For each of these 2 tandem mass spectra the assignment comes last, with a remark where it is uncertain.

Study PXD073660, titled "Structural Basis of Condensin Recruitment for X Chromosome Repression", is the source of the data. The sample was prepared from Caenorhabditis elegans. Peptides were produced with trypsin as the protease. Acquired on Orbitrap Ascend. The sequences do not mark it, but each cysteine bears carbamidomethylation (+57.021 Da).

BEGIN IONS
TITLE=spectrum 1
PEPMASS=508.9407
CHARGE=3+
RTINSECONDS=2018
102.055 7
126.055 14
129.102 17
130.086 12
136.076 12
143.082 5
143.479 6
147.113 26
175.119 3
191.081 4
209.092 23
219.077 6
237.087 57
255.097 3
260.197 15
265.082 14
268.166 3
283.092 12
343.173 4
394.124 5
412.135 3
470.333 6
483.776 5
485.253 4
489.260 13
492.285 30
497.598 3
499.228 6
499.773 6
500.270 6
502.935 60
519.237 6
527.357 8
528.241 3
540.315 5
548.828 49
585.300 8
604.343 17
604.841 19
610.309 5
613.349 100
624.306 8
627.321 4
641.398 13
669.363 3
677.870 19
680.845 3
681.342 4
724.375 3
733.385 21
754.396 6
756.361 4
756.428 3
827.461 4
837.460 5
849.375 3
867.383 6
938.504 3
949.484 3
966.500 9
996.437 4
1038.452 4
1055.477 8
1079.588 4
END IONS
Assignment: (ac)-QEEIRADNGPIIK
ID confidence: 0.60
Other contenders: none found
Precursor neutral mass: 1523.800 Da
Peaks accounted for: y1 at 147.11, y2 at 260.20, y4 at 470.33, y5 at 527.36, y6 at 641.40, y7 at 756.43, y8 at 827.46, y9 2+ at 492.29, y10 2+ at 548.83, y11 2+ at 613.35, y12 2+ at 677.87, b9 at 1055.48, b9 2+ at 528.24, y1-H2O at 129.10, y1-NH3 at 130.09, y9-NH3 2+ at 483.78, y10-NH3 2+ at 540.32, y11-H2O 2+ at 604.34, y11-NH3 2+ at 604.84, y12-NH3 2+ at 669.36, b2-NH3 at 283.09, b3-NH3 at 412.14, b7-NH3 at 867.38, b9-NH3 at 1038.45, b9-H2O 2+ at 519.24, b11-H2O 2+ at 624.31, b12-H2O 2+ at 680.85, b12-NH3 2+ at 681.34, a1 at 143.08, p-H2O 3+ at 502.94, internal GPI at 268.17, internal RAD at 343.17, imm(E) at 102.06

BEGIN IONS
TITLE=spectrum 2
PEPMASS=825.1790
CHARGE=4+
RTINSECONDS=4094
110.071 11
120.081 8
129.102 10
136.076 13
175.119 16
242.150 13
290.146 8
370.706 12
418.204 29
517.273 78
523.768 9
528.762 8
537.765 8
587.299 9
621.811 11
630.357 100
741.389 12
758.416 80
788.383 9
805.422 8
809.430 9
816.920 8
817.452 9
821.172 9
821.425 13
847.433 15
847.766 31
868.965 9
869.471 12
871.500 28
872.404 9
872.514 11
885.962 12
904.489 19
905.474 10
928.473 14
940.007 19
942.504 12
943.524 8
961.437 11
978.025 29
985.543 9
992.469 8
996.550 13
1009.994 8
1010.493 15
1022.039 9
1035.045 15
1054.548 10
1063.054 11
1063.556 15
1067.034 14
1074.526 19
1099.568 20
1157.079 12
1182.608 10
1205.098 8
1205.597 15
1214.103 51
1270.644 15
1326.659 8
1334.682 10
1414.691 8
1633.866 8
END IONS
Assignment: M(ox)GETVRPSSIVSFLLHIANEN(deam)NLQIVQDR
ID confidence: 0.80
Other contenders: M(ox)GETVRPSSIVSFLLHIAN(deam)ENNLQIVQDR - 0.10
Organism: Caenorhabditis elegans; Precursor neutral mass: 3296.687 Da
Peaks accounted for under the best match: y1 at 175.12, y2 at 290.15, y3 at 418.20, y4 at 517.27, y5 at 630.36, y6 at 758.42, y7 at 871.50, y8 at 985.54, y12 at 1414.69, y18 2+ at 1063.05, b9 at 961.44, b10 at 1074.53, b10 2+ at 537.77, b11 2+ at 587.30, b15 at 1633.87, b16 2+ at 885.96, b17 2+ at 942.50, b18 2+ at 978.03, b19 2+ at 1035.05, b20 2+ at 1099.57, b21 2+ at 1157.08, b22 2+ at 1214.10, b23 2+ at 1270.64, b23 3+ at 847.43, b24 2+ at 1334.68, y6-NH3 at 741.39, y6-H2O 2+ at 370.71, y18-NH3 2+ at 1054.55, b10-H2O 2+ at 528.76, b12-H2O 2+ at 621.81, b22-H2O 2+ at 1205.10, b22-NH3 2+ at 1205.60, internal LQ at 242.15, imm(H) at 110.07, imm(F) at 120.08, b23 3+ isotope at 847.77, y18 2+ isotope at 1063.56